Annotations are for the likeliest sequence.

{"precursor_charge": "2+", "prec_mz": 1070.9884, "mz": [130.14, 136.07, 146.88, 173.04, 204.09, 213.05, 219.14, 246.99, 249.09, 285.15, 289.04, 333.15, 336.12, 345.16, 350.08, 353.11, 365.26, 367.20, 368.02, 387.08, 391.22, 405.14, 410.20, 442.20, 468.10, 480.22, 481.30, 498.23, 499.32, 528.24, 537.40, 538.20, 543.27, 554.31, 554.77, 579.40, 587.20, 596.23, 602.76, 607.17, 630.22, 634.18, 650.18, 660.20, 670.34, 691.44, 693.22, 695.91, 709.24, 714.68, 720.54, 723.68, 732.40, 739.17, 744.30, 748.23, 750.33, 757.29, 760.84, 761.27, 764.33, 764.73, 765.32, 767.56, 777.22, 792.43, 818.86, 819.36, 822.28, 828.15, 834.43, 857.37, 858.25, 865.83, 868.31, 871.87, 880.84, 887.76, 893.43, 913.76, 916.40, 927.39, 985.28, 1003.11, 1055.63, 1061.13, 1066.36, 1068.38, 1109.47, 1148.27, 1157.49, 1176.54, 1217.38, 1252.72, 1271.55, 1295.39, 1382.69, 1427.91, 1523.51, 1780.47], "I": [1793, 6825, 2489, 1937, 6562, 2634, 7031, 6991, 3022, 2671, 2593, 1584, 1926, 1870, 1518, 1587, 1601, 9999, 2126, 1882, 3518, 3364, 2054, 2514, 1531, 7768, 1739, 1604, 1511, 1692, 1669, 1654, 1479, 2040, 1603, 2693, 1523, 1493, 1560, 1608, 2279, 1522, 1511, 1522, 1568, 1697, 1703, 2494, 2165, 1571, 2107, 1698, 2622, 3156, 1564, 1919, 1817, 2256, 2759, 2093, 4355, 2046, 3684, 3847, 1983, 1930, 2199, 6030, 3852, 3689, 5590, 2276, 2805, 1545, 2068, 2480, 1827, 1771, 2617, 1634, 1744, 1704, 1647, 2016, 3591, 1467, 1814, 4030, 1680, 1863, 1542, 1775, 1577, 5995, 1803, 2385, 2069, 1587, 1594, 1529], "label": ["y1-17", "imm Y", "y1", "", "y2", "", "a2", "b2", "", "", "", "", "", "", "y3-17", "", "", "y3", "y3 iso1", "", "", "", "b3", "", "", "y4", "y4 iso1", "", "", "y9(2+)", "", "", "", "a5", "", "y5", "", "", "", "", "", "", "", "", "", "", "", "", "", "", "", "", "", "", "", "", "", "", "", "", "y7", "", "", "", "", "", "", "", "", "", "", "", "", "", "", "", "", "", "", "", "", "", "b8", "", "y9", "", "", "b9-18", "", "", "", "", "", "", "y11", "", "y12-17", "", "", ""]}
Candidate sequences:
1) FVYGDC[Carbamidomethyl]QDTYQGQVIYGK | 99%
Mass error: +2.4 ppm; Bonds covered: 11 of 17; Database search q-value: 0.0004; Taxon: Trichodesmium erythraeum; Observed mass: 2139.962 Da; Order not shown by the fragments: F1-V2, G4-Q7, Y10-Q11, G12-Q13

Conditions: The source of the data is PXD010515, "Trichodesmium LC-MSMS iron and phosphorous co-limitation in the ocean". Derived from Trichodesmium erythraeum IMS101. Sample conditions: strain: IMS101. Proteolysis: trypsin. The instrument was Orbitrap Fusion. Expect fragment mass errors of up to 0.5 m/z.